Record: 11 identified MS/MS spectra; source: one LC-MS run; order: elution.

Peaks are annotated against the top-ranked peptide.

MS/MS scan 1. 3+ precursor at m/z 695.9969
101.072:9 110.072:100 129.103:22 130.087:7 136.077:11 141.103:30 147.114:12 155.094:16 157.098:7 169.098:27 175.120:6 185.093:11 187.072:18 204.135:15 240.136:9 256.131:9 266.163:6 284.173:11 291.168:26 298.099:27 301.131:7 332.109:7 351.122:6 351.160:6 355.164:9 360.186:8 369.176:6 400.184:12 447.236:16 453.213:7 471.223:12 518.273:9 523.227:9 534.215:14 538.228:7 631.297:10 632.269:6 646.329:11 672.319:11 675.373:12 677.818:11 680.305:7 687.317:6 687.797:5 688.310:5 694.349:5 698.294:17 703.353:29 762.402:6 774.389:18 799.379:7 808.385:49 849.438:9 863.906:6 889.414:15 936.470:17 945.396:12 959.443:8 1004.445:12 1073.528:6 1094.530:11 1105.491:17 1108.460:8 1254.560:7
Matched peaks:
101.072  Q immonium
110.072  H immonium
129.103  y1-H2O
130.087  y1-NH3
141.103  a2
147.114  y1
157.098  internal-PS-CO
169.098  b2
185.093  internal-PS
187.072  internal-AD
204.135  y2
240.136  internal-PAA
256.131  b3
291.168  y3
355.164  internal-PAAD
400.184  internal-PSSQ
453.213  b5-H2O
471.223  b5
672.319  y21³⁺
675.373  y7
680.305  y14-NH3²⁺
762.402  y8
799.379  y17-H2O²⁺
808.385  y17²⁺
849.438  y9
863.906  y18-NH3²⁺
889.414  b19-H2O²⁺
936.470  y10
959.443  y20²⁺
1073.528  y11
Peptide: APSSQPAADSTHSSSPSSISGK
Chance of being right: 99%
Matched intensity: 58%
Backbone bonds with an ion: 12 of 21
Species: Candida albicans
Order not shown by the fragments: S4-Q5, P6-T11, P16-I19
Probable second peptide in the scan: HC[Carbamidomethyl]AQAYVDYHK (2+, m/z 696.31): y2 284.173, b2 298.099, y3 447.236, b8 945.396, y9 1094.530, b9 1108.460, y10 1254.560

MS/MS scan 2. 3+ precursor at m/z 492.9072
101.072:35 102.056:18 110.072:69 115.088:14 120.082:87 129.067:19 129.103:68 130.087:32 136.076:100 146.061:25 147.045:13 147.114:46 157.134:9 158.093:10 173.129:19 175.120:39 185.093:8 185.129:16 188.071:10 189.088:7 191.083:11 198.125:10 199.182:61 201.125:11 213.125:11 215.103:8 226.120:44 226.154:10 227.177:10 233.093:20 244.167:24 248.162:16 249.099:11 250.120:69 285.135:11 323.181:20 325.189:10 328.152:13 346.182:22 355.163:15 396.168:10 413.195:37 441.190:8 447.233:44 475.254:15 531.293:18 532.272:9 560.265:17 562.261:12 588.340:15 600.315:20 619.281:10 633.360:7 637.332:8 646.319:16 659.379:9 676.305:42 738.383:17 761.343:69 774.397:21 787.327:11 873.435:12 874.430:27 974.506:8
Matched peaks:
101.072  Q immonium
110.072  H immonium
120.082  F immonium
158.093  y1-NH3
175.120  y1
346.182  y3
396.168  b3-NH3
413.195  b3
447.233  y4
532.272  a4
560.265  b4
562.261  y5
619.281  y6
676.305  y7
Peptide: FQHFIQGGDTGNR
Chance of being right: 99%
Matched intensity: 29%
Backbone bonds with an ion: 8 of 12
Species: Candida albicans
Order not shown by the fragments: F1-H3, I5-Q6, G11-N12

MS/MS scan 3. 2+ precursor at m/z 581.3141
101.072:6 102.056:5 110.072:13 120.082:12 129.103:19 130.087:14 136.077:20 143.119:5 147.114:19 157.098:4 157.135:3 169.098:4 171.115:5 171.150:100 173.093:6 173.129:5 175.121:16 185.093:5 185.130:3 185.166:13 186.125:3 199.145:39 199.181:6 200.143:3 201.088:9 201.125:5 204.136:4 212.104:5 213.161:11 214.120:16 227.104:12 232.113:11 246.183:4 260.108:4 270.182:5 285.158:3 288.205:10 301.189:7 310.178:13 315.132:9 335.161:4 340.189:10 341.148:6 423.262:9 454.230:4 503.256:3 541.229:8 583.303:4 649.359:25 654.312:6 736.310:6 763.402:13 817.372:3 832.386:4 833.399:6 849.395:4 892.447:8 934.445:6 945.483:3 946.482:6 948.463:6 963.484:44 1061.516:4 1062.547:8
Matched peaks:
102.056  E immonium
129.103  y1-H2O
130.087  y1-NH3
136.077  Y immonium
143.119  internal-VA-CO
147.114  y1
171.115  internal-VA
171.150  a2
173.093  internal-AE-CO
199.145  b2
201.088  internal-AE
212.104  internal-NP
227.104  internal-PE
270.182  b3
310.178  y2
315.132  internal-AEN
340.189  internal-PEL
341.148  internal-ENP
423.262  y3
454.230  internal-NPEL
503.256  internal-PELY
649.359  y5
763.402  y6
892.447  y7
963.484  y8
1062.547  y9
Peptide: VVAENPELYK
Chance of being right: 99%
Matched intensity: 63%
Backbone bonds with an ion: 8 of 9
Species: Candida albicans
Order not shown by the fragments: P6-E7

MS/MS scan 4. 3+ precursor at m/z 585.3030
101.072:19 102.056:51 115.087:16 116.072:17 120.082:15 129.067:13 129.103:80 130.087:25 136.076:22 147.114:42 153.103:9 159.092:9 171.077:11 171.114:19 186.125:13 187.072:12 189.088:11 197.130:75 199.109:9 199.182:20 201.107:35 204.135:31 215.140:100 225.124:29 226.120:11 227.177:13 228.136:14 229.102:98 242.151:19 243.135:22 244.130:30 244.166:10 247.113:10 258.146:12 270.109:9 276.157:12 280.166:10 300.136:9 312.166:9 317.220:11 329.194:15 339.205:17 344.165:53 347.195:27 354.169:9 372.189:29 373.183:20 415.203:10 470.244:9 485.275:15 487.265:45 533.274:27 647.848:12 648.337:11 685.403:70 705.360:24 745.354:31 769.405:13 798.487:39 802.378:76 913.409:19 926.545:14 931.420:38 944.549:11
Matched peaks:
102.056  E immonium
120.082  F immonium
129.103  y1-H2O
130.087  y1-NH3
136.076  Y immonium
147.114  y1
186.125  y2-H2O
189.088  a2
204.135  y2
317.220  y3
647.848  y11²⁺
705.360  y12²⁺
769.405  y13²⁺
Peptide: TDKDGRPVYFEELGK
Chance of being right: 90%
Matched intensity: 22%
Backbone bonds with an ion: 6 of 14
Species: Candida albicans
Order not shown by the fragments: T1-D2, G5-E12
Probable second peptide in the scan: SGVQIVVGTPGR (2+, m/z 585.34): b3 244.130, y3 329.194, b4 372.189, b5 485.275, y5 487.265, y7 685.403, y8 798.487, y9 926.545

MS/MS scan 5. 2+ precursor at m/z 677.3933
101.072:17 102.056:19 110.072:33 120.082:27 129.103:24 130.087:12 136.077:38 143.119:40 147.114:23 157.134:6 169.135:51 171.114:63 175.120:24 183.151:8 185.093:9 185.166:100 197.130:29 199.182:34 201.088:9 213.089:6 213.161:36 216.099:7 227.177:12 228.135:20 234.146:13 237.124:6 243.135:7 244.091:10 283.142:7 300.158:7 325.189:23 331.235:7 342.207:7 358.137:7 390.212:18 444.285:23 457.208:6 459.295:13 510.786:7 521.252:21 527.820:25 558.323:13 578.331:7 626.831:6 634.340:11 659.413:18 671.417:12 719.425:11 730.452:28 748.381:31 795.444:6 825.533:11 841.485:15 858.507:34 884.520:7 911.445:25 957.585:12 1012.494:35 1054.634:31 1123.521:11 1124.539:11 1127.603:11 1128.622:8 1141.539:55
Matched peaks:
101.072  Q immonium
102.056  E immonium
129.103  y1-H2O
130.087  y1-NH3
143.119  a2
147.114  y1
171.114  b2
300.158  b3
325.189  internal-PVQ
331.235  y3
459.295  y4
527.820  y10²⁺
659.413  y6
730.452  y7
841.485  y8-NH3
858.507  y8
957.585  y9
1054.634  y10
Peptide: VAEPVQATVQALK
Chance of being right: 99%
Matched intensity: 33%
Backbone bonds with an ion: 9 of 12
Species: Candida albicans
Order not shown by the fragments: V1-A2, T8-V9, A11-L12
Probable second peptide in the scan: VIETYNLMSQR (2+, m/z 677.35): y1 175.120, b2 213.161, b3 342.207, y3 390.212, y4 521.252, y5 634.340, y6 748.381, y7 911.445, y8 1012.494, y9 1141.539

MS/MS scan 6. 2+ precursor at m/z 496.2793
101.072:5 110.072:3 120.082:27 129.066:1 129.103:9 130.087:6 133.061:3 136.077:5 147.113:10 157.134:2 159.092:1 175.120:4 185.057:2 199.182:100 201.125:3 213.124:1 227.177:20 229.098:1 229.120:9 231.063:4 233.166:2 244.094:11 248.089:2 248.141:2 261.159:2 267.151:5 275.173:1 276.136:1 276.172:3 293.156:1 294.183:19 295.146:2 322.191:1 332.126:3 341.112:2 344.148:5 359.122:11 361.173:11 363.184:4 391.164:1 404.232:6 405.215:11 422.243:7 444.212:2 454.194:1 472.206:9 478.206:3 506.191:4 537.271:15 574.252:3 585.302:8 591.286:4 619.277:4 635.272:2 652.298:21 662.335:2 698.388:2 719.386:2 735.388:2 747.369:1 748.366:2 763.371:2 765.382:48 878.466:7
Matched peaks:
101.072  Q immonium
120.082  F immonium
129.103  y1-H2O
130.087  y1-NH3
147.113  y1
199.182  a2
201.125  internal-ID-CO
227.177  b2
229.120  internal-ID
231.063  internal-DD
244.094  internal-DQ
248.141  internal-QF-CO
276.136  internal-QF
276.172  y2-H2O
294.183  y2
344.148  internal-IDD
359.122  internal-DDQ
391.164  internal-DQF
404.232  y3-H2O
405.215  y3-NH3
422.243  y3
472.206  internal-IDDQ
506.191  internal-DDQF
537.271  y4
635.272  y5-NH3
652.298  y5
747.369  y6-H2O
765.382  y6
878.466  y7
Peptide: LIIDDQFK
Chance of being right: 99%
Matched intensity: 80%
Backbone bonds with an ion: 7 of 7
Species: Candida albicans
Order not shown by the fragments: none

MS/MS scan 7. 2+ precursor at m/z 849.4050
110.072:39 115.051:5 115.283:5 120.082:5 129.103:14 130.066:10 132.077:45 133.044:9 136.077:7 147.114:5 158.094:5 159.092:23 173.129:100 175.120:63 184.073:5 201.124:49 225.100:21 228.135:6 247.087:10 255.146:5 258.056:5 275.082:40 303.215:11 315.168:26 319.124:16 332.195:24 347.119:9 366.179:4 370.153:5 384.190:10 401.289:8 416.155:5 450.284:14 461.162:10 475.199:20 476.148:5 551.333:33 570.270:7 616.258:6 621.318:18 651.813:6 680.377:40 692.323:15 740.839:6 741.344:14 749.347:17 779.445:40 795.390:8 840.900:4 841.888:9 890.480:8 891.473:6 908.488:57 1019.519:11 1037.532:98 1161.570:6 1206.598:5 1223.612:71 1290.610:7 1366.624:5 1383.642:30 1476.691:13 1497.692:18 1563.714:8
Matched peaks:
120.082  F immonium
133.044  C(cam) immonium
158.094  y1-NH3
159.092  W immonium
173.129  a2
175.120  y1
201.124  b2
228.135  internal-LN
247.087  internal-NC[Carbamidomethyl]-CO
275.082  internal-NC[Carbamidomethyl]
303.215  y2
315.168  b3
319.124  internal-C[Carbamidomethyl]W-CO
347.119  internal-C[Carbamidomethyl]W
450.284  y3
461.162  internal-NC[Carbamidomethyl]W
475.199  b4
551.333  y4
680.377  y5
692.323  y10²⁺
740.839  y11-NH3²⁺
749.347  y11²⁺
779.445  y6
840.900  precursor-NH3²⁺
890.480  y7-H2O
908.488  y7
1019.519  y8-H2O
1037.532  y8
1223.612  y9
1366.624  y10-NH3
1383.642  y10
1497.692  y11
Peptide: SLNC[Carbamidomethyl]WEEVETFKR
Chance of being right: 99%
Matched intensity: 72%
Backbone bonds with an ion: 11 of 12
Species: Candida albicans
Order not shown by the fragments: S1-L2

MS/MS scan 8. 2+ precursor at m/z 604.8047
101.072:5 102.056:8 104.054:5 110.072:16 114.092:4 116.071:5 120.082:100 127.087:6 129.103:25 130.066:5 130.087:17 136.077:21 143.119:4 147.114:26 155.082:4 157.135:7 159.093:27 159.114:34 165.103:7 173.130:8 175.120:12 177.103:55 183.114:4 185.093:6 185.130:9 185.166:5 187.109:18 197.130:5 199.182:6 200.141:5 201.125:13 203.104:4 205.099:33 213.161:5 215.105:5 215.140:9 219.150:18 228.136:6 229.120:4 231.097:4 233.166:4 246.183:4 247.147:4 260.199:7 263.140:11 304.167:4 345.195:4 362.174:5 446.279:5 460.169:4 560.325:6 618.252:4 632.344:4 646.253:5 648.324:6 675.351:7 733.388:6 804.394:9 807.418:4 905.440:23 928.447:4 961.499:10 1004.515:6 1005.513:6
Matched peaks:
102.056  E immonium
120.082  F immonium
129.103  y1-H2O
130.087  y1-NH3
147.114  y1
159.093  W immonium
173.130  internal-VT-CO
177.103  a2
183.114  internal-VT-H2O
201.125  internal-VT
203.104  internal-TE-CO
205.099  b2
219.150  internal-FV-CO
231.097  internal-TE
247.147  internal-FV
260.199  y2
304.167  b3
446.279  y3
460.169  internal-TEDN
560.325  y4
675.351  y5
804.394  y6
905.440  y7
1004.515  y8
1005.513  y8 13C
Peptide: GFVTEDNWLK
Chance of being right: 99%
Matched intensity: 60%
Backbone bonds with an ion: 8 of 9
Species: Candida albicans
Order not shown by the fragments: G1-F2

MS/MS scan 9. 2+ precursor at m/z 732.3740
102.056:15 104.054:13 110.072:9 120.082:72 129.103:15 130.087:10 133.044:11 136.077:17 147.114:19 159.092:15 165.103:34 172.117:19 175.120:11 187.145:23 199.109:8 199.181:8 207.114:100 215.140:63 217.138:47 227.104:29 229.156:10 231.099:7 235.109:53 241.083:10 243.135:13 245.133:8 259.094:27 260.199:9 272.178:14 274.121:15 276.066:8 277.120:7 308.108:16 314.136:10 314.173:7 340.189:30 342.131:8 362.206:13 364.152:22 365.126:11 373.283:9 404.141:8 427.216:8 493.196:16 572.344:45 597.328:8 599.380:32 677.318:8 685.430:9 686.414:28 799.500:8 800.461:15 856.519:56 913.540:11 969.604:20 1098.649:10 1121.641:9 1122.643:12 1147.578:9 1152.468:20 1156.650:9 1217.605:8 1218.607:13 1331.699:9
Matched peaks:
120.082  F immonium
129.103  y1-H2O
130.087  y1-NH3
133.044  C(cam) immonium
147.114  y1
159.092  W immonium
308.108  b2
362.206  y3
365.126  b3
404.141  internal-C[Carbamidomethyl]GW
572.344  y5
685.430  y6
800.461  y7
913.540  y8
1156.650  y10
Peptide: FC[Carbamidomethyl]GWIDIPLSQK
Chance of being right: 99%
Matched intensity: 23%
Backbone bonds with an ion: 8 of 11
Species: Candida albicans
Order not shown by the fragments: F1-C2, P8-L9, S10-Q11
Probable second peptide in the scan: SFEELGLSPELLK (2+, m/z 731.40): b2 235.109, y2 260.199, b3 364.152, y3 373.283, b4 493.196, y5 599.380, y6 686.414, y7 799.500, y8 856.519, y9 969.604, y10 1098.649

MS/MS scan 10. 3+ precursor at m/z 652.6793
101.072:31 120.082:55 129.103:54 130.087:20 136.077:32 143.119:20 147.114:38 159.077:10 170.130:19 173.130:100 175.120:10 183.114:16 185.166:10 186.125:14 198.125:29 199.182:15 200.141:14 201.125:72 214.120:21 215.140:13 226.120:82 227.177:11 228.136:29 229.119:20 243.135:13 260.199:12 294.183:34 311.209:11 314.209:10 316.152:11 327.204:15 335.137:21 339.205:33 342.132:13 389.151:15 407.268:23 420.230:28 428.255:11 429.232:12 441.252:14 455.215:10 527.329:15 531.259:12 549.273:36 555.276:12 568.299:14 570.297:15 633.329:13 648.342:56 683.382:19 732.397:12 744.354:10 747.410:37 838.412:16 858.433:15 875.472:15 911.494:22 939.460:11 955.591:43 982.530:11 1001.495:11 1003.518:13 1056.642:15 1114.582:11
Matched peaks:
101.072  Q immonium
120.082  F immonium
129.103  y1-H2O
130.087  y1-NH3
147.114  y1
294.183  y2
441.252  y3
570.297  y4
633.329  b5
683.382  y5
732.397  b6
911.494  y7
982.530  y8
Peptide: FKDEIVNQADIIEFFK
Chance of being right: 99%
Matched intensity: 23%
Backbone bonds with an ion: 9 of 15
Species: Candida albicans
Order not shown by the fragments: F1-I5, N7-Q8, D10-I11

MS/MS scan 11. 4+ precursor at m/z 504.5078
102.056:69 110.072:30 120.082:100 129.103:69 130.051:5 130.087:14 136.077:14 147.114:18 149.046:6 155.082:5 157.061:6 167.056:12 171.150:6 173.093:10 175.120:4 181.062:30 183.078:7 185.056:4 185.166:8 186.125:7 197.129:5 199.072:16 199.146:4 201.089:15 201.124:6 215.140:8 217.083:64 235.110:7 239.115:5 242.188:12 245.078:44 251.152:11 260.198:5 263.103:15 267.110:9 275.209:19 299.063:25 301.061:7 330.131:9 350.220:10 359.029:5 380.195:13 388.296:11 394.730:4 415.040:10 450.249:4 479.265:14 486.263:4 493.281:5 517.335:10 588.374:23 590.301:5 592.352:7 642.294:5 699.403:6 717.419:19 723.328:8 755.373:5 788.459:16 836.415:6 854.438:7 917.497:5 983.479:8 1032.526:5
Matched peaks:
102.056  E immonium
110.072  H immonium
120.082  F immonium
129.103  y1-H2O
130.087  y1-NH3
147.114  y1
173.093  internal-EA-CO
183.078  internal-EA-H2O
201.089  internal-EA
217.083  a2
235.110  internal-FD-CO
239.115  internal-HE-CO
242.188  internal-LK
245.078  b2
251.152  internal-LH
263.103  internal-FD
267.110  internal-HE
275.209  y2
330.131  internal-EAE
350.220  internal-VLH
380.195  internal-LHE
388.296  y3
394.730  y7²⁺
450.249  y8-H2O²⁺
479.265  internal-EVLH
493.281  internal-LHEI
517.335  y4
588.374  y5
590.301  y10²⁺
699.403  y6-H2O
717.419  y6
723.328  b6
788.459  y7
836.415  b7
917.497  y8
983.479  b8
1032.526  y9
Peptide: DEVLHEIFDEAEAELKK
Chance of being right: 99%
Matched intensity: 75%
Backbone bonds with an ion: 12 of 16
Species: Candida albicans
Order not shown by the fragments: D1-E2, V3-E6

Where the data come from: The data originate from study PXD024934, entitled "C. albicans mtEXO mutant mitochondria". organism=Candida albicans. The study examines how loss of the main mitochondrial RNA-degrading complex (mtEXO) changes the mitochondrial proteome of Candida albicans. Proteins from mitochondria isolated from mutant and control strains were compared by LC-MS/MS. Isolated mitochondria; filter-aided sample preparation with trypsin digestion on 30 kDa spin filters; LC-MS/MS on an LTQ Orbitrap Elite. The protease here was trypsin. Spectra were recorded on LTQ Orbitrap Elite using HCD fragmentation.